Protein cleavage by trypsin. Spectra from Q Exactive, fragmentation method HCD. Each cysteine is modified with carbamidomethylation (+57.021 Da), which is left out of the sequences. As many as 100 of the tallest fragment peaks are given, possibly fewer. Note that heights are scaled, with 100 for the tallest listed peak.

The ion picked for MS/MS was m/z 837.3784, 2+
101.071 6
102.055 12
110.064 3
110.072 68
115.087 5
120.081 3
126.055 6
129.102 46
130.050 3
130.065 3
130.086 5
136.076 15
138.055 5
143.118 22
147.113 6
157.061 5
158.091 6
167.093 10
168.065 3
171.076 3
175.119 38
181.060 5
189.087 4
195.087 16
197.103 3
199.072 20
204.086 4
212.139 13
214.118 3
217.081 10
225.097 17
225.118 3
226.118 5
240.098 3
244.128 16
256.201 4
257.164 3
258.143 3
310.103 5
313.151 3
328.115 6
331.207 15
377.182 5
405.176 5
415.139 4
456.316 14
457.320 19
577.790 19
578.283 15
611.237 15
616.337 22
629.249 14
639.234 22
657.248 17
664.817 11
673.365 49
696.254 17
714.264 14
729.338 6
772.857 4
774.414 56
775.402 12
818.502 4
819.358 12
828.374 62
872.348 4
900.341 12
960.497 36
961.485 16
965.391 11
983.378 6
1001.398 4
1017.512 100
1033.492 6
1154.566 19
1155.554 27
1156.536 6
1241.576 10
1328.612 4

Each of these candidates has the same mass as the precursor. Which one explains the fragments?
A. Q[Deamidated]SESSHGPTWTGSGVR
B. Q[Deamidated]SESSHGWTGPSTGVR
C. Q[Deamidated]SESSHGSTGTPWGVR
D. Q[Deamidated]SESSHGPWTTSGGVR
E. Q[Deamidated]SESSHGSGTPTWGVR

Selected: B, Q[Deamidated]SESSHGWTGPSTGVR. Totals of matched b and y ions: 13 for A, 18 for B, 13 for C, 13 for D and 13 for E.

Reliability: very strong
Assigned peaks: [(102.055, "a1"), (110.072, "Imm-H"), (158.091, "y1-NH3"), (167.093, "int HG-CO"), (175.119, "y1"), (189.087, "a2"), (195.087, "int HG"), (197.103, "int SH-CO"), (199.072, "b2-H2O"), (217.081, "b2"), (225.097, "int SH"), (257.164, "y2-NH3"), (258.143, "int TGV"), (328.115, "b3-H2O"), (331.207, "y3"), (415.139, "b4-H2O"), (577.790, "y11 2+"), (616.337, "y6"), (629.249, "a6"), (639.234, "b6-H2O"), (657.248, "b6"), (664.817, "y13 2+"), (673.365, "y7"), (696.254, "b7-H2O"), (714.264, "b7"), (729.338, "y14 2+"), (772.857, "y15 2+"), (774.414, "y8"), (828.374, "precursor-H2O 2+"), (872.348, "a8"), (900.341, "b8"), (960.497, "y9"), (983.378, "b9-H2O"), (1001.398, "b9"), (1017.512, "y10"), (1154.566, "y11"), (1328.612, "y13")]